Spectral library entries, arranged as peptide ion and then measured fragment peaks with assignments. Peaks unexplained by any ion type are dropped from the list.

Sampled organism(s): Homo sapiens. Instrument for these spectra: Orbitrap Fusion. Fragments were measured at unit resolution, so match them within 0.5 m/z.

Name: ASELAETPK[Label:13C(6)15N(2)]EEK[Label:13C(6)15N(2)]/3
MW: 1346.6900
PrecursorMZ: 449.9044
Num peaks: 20
137.10 752 y1-H2O
141.05 318 b2-H2O
155.13 298 y1
159.01 350 b2
266.14 274 y2-H2O
284.14 300 y2
374.11 146 y6^2
383.16 140 b4-H2O
395.19 235 y3-H2O
413.30 228 y3
474.26 237 y8^2
530.87 232 y9^2
549.26 161 y4
628.37 181 y5-H2O
646.37 999 y5
647.34 245 y5+i
747.38 393 y6
876.43 256 y7
947.41 478 y8
948.43 185 y8+i
P(correct): 99%

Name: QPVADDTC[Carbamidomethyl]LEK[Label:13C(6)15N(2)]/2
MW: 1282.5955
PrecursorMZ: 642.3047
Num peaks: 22
137.10 822 y1-H2O
155.14 425 y1
208.11 333 b2-H2O
226.03 133 b2
266.14 222 y2-H2O
284.15 208 y2
397.25 134 y3
557.32 163 y4
608.22 140 b6-H2O
633.55 999 parent-H2O^2
658.25 209 y5
773.34 270 y6
869.33 271 b8-H2O
870.32 278 b8-NH3 or y7-H2O
888.29 435 y7
889.26 187 y7+i
959.35 511 y8
960.34 221 y8+i
982.33 157 b9-H2O
1058.42 227 y9
1059.42 188 y9+i
1111.39 159 b10-H2O
P(correct): 99%

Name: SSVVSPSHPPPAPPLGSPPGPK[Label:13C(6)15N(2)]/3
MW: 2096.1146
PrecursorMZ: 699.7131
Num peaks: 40
175.09 106 b2
252.13 72 y2
256.09 369 b3-H2O
274.11 125 b3
355.19 63 b4-H2O
373.23 68 b4
391.19 56 b8^2
406.19 81 y4
429.31 259 y9^2
460.08 84 b5
477.92 999 y10^2
485.29 95 y5-H2O or y15^3
503.29 394 y5
504.20 113 y5+i
590.32 78 y6
610.51 227 y13^2
647.35 255 y7
659.03 351 y14^2
753.40 66 a8
760.42 163 y8
761.28 75 y8+i
763.40 80 b8-H2O
771.31 101 y16^2
781.32 116 b8
782.36 62 b8+i
819.70 92 y17^2
857.46 387 y9
858.44 196 y9+i
878.37 58 b9
912.56 135 y19^2
954.54 212 y10
955.49 113 y10+i
1122.56 125 y12
1123.57 75 y12+i
1143.53 274 b12
1144.53 192 b12+i
1219.63 166 y13
1220.57 101 y13+i
1316.62 316 y14
1317.62 249 y14+i
P(correct): 99%

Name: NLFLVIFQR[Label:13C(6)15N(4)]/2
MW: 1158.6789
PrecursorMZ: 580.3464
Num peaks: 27
120.07 482 imm F
167.09 27 y1-H2O
185.13 213 y1
200.13 999 a2
211.11 24 b2-NH3
228.09 325 b2
295.16 106 y2-H2O
313.17 62 y2
357.17 69 b3-H2O
358.14 77 b3-NH3
359.04 20 b3-NH3+i
375.16 439 b3
376.11 93 b3+i
442.23 115 y3-H2O
460.19 201 y3
461.21 21 y3+i
488.29 39 b4
489.33 12 b4+i
555.34 40 y4-H2O
573.31 414 y4
574.29 104 y4+i
672.38 635 y5
673.35 160 y5+i
785.45 687 y6
786.45 282 y6+i
932.53 884 y7
933.52 519 y7+i
P(correct): 99%

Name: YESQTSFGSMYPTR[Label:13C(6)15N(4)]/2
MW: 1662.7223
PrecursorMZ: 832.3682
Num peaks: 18
185.11 429 y1
265.08 397 a2
293.05 410 b2
365.16 214 y3-H2O
383.24 463 y3
546.21 190 y4
668.31 119 a6
686.25 142 y12^2
764.40 210 y6
821.29 555 y7
822.34 271 y7+i
968.35 405 y8
1055.43 999 y9
1056.48 301 y9+i
1156.38 859 y10
1157.41 377 y10+i
1371.47 436 y12
1372.52 136 y12+i
P(correct): 99%